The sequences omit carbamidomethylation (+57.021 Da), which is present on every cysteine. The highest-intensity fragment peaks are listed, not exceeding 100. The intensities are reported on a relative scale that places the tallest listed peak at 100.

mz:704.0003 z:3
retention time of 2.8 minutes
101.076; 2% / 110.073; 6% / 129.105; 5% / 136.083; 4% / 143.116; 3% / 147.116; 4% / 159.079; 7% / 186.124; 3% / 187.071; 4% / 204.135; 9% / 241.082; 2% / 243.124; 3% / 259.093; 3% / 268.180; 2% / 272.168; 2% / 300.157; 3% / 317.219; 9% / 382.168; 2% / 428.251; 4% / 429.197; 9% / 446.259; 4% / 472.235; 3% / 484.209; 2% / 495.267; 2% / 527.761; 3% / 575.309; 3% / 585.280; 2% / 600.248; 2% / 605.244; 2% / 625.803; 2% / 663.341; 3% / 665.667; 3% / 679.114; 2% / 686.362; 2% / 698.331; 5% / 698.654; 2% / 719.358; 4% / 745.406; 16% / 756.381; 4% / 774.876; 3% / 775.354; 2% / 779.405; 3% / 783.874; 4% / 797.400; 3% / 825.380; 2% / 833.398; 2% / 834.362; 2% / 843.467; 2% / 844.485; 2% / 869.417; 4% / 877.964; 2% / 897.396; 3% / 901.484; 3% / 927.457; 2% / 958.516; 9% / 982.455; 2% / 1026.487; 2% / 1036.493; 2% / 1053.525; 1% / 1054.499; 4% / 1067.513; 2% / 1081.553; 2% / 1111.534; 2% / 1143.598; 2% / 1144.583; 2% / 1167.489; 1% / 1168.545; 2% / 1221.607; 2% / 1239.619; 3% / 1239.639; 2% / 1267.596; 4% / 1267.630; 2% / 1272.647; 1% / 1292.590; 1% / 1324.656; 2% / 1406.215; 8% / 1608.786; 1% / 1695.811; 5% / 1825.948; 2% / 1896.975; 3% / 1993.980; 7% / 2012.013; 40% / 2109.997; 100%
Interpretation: DAAS(+79.97)KREEGQGGVGLEEIGK (confidence 99%)
Modified residues: phosphorylation on S4; Theoretical neutral mass: 2108.9739 Da; Mass error: +2.4 ppm; Explained intensity: 60%; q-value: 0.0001; Neutral mass: 2108.979 Da
Ion assignments: 2110.00 precursor, 745.41 y7, 317.22 y3, 958.52 y10, 204.14 y2, 429.20 int. GLEE, 159.08 a2, 698.33 precursor-NH3^3+, 1695.81 b17-H3PO4, 1267.60 b13-H3PO4, 869.42 b8-H3PO4, 187.07 b2, 446.26 y4, 719.36 b15-H3PO4^2+, 428.25 y4-H2O, 1054.50 b10-H3PO4, 147.12 y1, 783.87 b16-H3PO4^2+, 779.41 y15^2+, 575.31 y5, 186.12 y2-H2O, 300.16 int. GLE, 897.40 b17^2+, 901.48 y9, 1896.98 y19-H3PO4, 982.46 b19^2+, 844.49 y8, 877.96 y17-H3PO4^2+, 1143.60 y12, 1168.55 b12-H3PO4, 605.24 b11^2+, 1825.95 y18-H3PO4, 1111.53 b11-H3PO4, 1272.65 y13

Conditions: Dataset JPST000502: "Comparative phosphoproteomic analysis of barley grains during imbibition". The study asks how after-ripening, which reduces grain dormancy, changes phosphosignaling in barley embryos during water imbibition. Freshly harvested and after-ripened half-grains were imbibed for 0, 1, 3 and 10 h, and the phosphoproteomes of the dissected embryos were compared. Embryos from imbibed half-grains were extracted in 8 M urea, digested with Lys-C and trypsin, and SDB-XC desalted. Phosphopeptides were enriched by HAMMOC titania tips and analysed by LC-MS/MS on a TripleTOF 5600. Sample conditions: organism: Hordeum vulgare; strain: Golden Promise; material: embryo; extract: phosphopeptide enrichment (HAMMOC, titania). The proteins underwent trypsin digestion. The mass spectrometer was TripleTOF 5600.